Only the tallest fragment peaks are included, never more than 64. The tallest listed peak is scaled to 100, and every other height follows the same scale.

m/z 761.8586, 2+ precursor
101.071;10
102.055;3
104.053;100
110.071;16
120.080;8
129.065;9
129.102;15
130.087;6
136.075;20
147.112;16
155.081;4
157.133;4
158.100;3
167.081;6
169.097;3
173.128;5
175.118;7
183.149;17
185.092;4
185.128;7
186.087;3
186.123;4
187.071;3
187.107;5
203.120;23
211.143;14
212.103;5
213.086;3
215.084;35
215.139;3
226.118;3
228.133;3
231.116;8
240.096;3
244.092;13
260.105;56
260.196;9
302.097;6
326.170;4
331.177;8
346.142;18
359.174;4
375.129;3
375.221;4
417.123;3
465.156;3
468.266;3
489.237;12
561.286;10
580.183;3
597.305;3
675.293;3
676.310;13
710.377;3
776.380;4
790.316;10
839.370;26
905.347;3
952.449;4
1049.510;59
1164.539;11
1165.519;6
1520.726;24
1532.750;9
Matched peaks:
* 147.112 = y1
* 260.196 = y2
* 375.221 = y3
* 561.286 = y5
* 676.310 = y6
* 839.370 = y7
* 1049.510 = y9
* 1164.539 = y10
* 129.065 = b2
* 260.105 = b3
* 359.174 = b4
* 129.102 = y1-H2O
* 130.087 = y1-NH3
* 101.071 = a2
* 331.177 = a4
* 183.149 = internal PI-CO
* 185.092 = internal DP-CO
* 187.071 = internal DA
* 203.120 = internal MV-CO
* 211.143 = internal PI
* 213.086 = internal DP
* 231.116 = internal MV
* 302.097 = internal DAD
* 326.170 = internal DPI
* 346.142 = internal MVD
* 417.123 = internal DADD
* 465.156 = internal YDAD
* 675.293 = internal PIYDAD
* 104.053 = immonium M
* 136.075 = immonium Y
Top hit: GAMVDPIYDADDLK
Estimated confidence: 99%
Elemental formula: C66H103N15O24S
Calculated monoisotopic mass: 1521.7021 Da
Matched intensity: 68%
Cleavages seen: 10 of 13
Observed mass: 1521.703 Da
Residues whose order the peaks leave open: G1-A2, P6-I7, A10-D11

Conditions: Peptides were generated by digestion with trypsin. The mass spectrometer was Q Exactive. Where isotope peaks gave a fragment's charge, it was converted to its singly charged m/z.